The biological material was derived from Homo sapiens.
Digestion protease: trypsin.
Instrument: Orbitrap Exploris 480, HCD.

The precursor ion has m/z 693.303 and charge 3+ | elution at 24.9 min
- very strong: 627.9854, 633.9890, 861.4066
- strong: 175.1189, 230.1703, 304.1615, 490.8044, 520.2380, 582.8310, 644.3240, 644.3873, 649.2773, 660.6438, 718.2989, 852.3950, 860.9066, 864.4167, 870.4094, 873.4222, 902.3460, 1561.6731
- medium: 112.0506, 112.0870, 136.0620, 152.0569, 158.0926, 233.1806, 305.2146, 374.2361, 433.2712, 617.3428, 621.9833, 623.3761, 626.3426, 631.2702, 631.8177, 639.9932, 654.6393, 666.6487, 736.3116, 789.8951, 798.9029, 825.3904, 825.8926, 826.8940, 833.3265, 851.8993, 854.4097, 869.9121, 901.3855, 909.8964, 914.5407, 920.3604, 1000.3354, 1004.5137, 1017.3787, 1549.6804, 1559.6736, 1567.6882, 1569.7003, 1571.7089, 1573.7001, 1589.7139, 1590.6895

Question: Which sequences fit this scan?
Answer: (tmtpro)-QK(tmtpro)DS(ph)DS(ph)ESEER
Confidence in the match: confident

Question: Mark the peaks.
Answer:
y1 175.1189
y2 304.1615
y4 520.2380
y5 649.2773
b1 433.2712
b3^2 490.8044
b5^2 631.8177
y1-17 158.0926
y5-18 631.2702
y6-98 718.2989
y7-98 833.3265
b5-98^2 582.8310
p-98^3 660.6438
immonium R-17 112.0870
whole tag 305.2146

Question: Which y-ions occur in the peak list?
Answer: y1, y2, y4 and y5.

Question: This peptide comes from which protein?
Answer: Protein IWS1 homolog (IWS1, Q96ST2), residues 90 to 100.